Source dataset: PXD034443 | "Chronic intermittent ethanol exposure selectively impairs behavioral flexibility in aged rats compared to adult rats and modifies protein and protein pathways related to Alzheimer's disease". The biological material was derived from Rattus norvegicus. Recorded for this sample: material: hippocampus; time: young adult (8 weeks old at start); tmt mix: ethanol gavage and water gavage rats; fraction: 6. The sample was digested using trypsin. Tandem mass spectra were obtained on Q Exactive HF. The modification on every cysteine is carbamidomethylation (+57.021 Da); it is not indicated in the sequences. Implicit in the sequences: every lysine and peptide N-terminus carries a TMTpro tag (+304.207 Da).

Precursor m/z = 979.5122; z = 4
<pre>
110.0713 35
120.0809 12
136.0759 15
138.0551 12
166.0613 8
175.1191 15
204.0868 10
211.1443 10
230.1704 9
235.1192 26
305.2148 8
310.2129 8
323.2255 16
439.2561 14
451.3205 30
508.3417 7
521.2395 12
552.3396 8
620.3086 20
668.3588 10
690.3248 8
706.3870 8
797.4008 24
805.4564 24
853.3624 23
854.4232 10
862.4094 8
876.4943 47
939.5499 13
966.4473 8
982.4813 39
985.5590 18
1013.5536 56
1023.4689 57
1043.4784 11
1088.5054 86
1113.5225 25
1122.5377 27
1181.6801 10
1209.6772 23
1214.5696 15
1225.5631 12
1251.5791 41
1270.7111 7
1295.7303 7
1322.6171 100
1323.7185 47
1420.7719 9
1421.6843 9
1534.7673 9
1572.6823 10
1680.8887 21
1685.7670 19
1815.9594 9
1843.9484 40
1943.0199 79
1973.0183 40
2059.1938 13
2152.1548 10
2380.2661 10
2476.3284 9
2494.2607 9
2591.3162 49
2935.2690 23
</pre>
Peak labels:
ion	m/z
y_12	1322.6171
y_10	1088.5054
b_14	1943.0199
b_6	1013.5536
b_5	876.4943
b_9	1323.7185
y_18	1973.0183
b_13	1843.9484
immonium H	110.0713
internal HP	235.1192
b_4	805.4564
b_8	1209.6772
b_12	1680.8887
internal PPYYV	620.3086
a_6	985.5590
immonium Y	136.0759
y_1	175.1191
internal PLVE	439.2561
y_11	1225.5631
internal PPYY	521.2395
a_8	1181.6801
internal PL	211.1443
b_10	1420.7719
b_19-H2O	2476.3284
a_13	1815.9594
y_13	1421.6843
y_14	1534.7673
y_6	690.3248
b_3	706.3870
tag ion	305.2148
internal VPL	310.2129
y_8	862.4094
internal PLVEL	552.3396
a_9	1295.7303
Rank 1: QCIVAHPVNPPYYVPLVELVPHPETAPATMDR
Probability correct: 0.99
Could also be: none found
Intensity explained: 60%
Cleavages seen: 18 of 31
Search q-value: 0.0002
Protein: Lambda-crystallin homolog (Cryl1, Q811X6)
Organism: Rattus norvegicus
Measured neutral mass: 3914.020 Da
Order not fixed by the main ion series: Q1-I3, P7-V8, P11-Y12, P15-E18, P23-E24, T25-A26, P27-D31